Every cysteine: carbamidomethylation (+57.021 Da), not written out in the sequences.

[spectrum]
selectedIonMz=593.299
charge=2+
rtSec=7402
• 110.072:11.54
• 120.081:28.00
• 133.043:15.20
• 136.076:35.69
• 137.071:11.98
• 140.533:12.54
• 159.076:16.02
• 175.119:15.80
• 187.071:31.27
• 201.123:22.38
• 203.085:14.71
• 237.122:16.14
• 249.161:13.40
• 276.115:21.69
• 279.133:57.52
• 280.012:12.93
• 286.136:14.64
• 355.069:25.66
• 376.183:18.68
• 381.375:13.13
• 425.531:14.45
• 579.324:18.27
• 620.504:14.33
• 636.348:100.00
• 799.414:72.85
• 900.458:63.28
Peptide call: ADVTYGGSLFR 0.99
Molecular formula: C53H80N14O17; Theoretical neutral mass: 1184.5826 Da; Protein: Attractin/MKLN-like beta-propeller domain-containing protein (LOC112293527, A0A2K1J9Z1); Protein positions: 81-91; Protein's organism: Physcomitrium patens; Measured neutral mass: 1184.583 Da; Order taken from the database: A1-D2, G7-F10
Explained peaks: 120.081 Imm-F | 136.076 Imm-Y | 159.076 a(2) | 175.119 y(1) | 187.071 b(2) | 201.123 int(VT) | 579.324 y(5) | 636.348 y(6) | 799.414 y(7) | 900.458 y(8)

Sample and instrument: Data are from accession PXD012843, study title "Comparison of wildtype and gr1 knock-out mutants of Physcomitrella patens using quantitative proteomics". Material from Physcomitrium patens was analysed. Sample conditions: material: protonema; treatment: high light; time: 1 h; mixed genotypes: wild type background (plastid roGFP2 sensor line) and gr1 knockout. Digestion protease: trypsin. Spectra from Q Exactive, fragmentation method HCD.